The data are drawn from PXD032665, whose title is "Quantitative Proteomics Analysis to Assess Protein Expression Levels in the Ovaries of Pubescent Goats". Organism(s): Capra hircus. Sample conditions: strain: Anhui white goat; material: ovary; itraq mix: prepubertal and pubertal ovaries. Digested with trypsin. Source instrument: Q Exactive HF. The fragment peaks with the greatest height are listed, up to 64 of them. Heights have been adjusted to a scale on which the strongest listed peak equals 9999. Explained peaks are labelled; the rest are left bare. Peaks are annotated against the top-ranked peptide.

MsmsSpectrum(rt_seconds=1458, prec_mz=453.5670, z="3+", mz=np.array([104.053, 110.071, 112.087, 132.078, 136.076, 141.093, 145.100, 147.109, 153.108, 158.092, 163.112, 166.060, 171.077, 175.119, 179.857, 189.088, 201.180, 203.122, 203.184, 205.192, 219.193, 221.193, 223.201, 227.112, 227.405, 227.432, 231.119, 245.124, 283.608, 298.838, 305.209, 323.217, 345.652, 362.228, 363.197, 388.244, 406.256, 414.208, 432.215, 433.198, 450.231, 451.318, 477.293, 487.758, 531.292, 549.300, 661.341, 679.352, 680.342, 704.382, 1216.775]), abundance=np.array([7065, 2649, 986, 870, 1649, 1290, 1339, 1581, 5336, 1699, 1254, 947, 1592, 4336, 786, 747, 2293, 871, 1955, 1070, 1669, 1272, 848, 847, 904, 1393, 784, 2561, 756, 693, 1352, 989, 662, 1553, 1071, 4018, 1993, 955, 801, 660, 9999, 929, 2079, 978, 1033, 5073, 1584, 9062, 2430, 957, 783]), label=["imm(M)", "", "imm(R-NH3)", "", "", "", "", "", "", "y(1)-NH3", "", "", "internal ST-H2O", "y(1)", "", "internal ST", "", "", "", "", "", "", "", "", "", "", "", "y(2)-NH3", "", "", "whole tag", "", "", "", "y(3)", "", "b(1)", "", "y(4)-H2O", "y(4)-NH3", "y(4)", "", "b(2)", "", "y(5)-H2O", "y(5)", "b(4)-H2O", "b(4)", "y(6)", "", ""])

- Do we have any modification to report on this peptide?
  Yes. Modification list: an iTRAQ 8-plex tag on the N-terminus.

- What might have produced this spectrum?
  [iTRAQ8plex]-TASDMVSTSR
Match confidence: 0.99

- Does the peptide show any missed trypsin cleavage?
  Count: 0.

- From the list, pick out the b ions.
  b1, b2 and b4.

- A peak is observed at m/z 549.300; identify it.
  The signal at m/z 549.300 is annotated y(5): the last 5 residues (VSTSR), charge 1+.